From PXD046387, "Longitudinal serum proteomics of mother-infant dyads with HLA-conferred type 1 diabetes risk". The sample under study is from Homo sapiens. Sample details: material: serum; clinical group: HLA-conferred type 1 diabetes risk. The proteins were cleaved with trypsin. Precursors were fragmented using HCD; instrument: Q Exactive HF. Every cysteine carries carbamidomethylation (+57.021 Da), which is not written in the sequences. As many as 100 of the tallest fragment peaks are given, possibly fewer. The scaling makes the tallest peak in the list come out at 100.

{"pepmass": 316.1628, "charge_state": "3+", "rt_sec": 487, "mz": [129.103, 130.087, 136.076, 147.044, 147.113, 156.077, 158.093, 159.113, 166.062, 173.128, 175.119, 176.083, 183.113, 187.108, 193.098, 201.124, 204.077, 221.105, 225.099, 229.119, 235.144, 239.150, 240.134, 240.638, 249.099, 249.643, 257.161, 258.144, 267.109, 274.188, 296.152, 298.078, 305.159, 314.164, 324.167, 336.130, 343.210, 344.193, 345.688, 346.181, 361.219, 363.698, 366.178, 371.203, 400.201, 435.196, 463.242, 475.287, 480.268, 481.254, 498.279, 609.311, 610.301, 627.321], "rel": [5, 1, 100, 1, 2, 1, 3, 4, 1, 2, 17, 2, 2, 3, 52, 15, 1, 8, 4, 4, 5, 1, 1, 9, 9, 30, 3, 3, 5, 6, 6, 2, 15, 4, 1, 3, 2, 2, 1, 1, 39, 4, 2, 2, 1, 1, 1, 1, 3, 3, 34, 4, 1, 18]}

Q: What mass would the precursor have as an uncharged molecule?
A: Neutral mass = 3 × (m/z − 1.00728) = 945.467 Da.

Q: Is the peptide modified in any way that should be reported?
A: No, there is none to report.

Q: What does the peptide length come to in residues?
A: Residue count: 8.

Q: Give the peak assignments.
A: 175.119: y1 +R | 274.188: y2 +V | 361.219: y3 +S | 498.279: y4 +H | 249.643: y4^2 | 627.321: y5 +E | 314.164: y5^2 | 363.698: y6^2 +V | 158.093: y1-NH3 | 257.161: y2-NH3 | 343.210: y3-H2O | 344.193: y3-NH3 | 480.268: y4-H2O | 481.254: y4-NH3 | 240.638: y4-H2O^2 | 609.311: y5-H2O | 305.159: y5-H2O^2 | 193.098: a2 | 159.113: int. SV-CO | 187.108: int. SV | 201.124: int. VE-CO | 225.099: int. HS | 229.119: int. VE | 249.099: int. EH-H2O | 267.109: int. EH | 324.167: int. HSV | 366.178: int. VEH | 136.076: imm Y

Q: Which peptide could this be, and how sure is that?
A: GYVEHSVR, probability 99%